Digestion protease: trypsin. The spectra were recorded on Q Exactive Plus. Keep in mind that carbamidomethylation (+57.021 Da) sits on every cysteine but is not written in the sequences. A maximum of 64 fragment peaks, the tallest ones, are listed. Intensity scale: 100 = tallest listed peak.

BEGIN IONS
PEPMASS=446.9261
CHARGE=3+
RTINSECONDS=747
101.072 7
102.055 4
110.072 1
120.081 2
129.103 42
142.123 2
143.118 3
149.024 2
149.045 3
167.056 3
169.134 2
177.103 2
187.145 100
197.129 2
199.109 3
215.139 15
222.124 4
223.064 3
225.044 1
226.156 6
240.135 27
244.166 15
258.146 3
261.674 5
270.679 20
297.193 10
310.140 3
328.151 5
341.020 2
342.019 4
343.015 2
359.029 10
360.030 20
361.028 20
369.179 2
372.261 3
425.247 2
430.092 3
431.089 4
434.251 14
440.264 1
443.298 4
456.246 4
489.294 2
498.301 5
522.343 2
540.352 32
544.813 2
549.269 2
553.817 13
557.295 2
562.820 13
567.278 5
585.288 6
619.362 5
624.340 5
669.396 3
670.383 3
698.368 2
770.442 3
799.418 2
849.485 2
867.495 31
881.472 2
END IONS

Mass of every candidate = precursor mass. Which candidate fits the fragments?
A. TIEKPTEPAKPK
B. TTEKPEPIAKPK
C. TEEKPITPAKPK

A, which is TIEKPTEPAKPK.

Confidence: near certain
Peak annotations:
  244.166 y2
  372.261 y3
  443.298 y4
  540.352 y5
  270.679 y5^2
  669.396 y6
  770.442 y7
  867.495 y8
  434.251 y8^2
  498.301 y9^2
  562.820 y10^2
  619.362 y11^2
  215.139 b2
  670.383 b6
  799.418 b7
  129.103 y1-18
  226.156 y2-18
  849.485 y8-18
  425.247 y8-18^2
  489.294 y9-18^2
  553.817 y10-18^2
  197.129 b2-18
  187.145 a2
  199.109 internal PT
  240.135 internal EK-18
  258.146 internal EK
  297.193 internal PAK
  310.140 internal PTE-18
  328.151 internal PTE
  456.246 internal EKPT
  624.340 internal PTEPAK
  102.055 immonium E